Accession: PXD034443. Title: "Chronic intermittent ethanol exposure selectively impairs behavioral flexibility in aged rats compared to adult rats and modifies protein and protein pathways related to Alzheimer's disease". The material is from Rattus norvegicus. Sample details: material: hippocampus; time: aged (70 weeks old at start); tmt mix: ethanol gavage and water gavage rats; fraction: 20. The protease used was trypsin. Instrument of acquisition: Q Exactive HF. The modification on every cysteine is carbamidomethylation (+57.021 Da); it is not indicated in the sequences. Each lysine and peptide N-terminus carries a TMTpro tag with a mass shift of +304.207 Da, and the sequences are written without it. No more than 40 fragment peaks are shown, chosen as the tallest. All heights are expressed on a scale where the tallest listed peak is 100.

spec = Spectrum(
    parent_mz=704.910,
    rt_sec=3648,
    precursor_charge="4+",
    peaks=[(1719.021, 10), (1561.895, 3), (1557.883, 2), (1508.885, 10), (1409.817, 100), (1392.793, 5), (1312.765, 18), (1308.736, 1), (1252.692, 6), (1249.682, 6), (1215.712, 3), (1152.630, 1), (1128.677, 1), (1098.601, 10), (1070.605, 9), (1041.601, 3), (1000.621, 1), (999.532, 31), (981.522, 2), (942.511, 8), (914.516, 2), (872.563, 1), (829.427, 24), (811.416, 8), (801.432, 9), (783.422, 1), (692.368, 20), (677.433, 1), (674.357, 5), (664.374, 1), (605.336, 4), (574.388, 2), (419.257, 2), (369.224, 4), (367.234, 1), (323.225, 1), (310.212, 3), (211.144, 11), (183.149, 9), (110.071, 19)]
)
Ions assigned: 369.224 (y3); 872.563 (y5); 1000.621 (y6); 1128.677 (y7); 1215.712 (y8); 1312.765 (y9); 1409.817 (y10); 1508.885 (y11); 1719.021 (y13); 419.257 (b1); 605.336 (b2); 692.368 (b3); 829.427 (b4); 942.511 (b5); 999.532 (b6); 1098.601 (b7); 1308.736 (b9); 1392.793 (y10-NH3); 674.357 (b3-H2O); 811.416 (b4-H2O); 981.522 (b6-H2O); 664.374 (a3); 801.432 (a4); 914.516 (a5); 1070.605 (a7); 183.149 (internal PI-CO); 211.144 (internal PI); 310.212 (internal VPI); 367.234 (internal LGVP); 110.071 (immonium H)
Assignment: NWSHLGVPIVPPSQQAKPPR, confident
Intensity explained: 92%
Cleavages seen: 15 of 19
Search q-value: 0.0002
From protein: Syntaxin binding protein 3 (Stxbp3, Q99PV2)
Position in protein: 441-460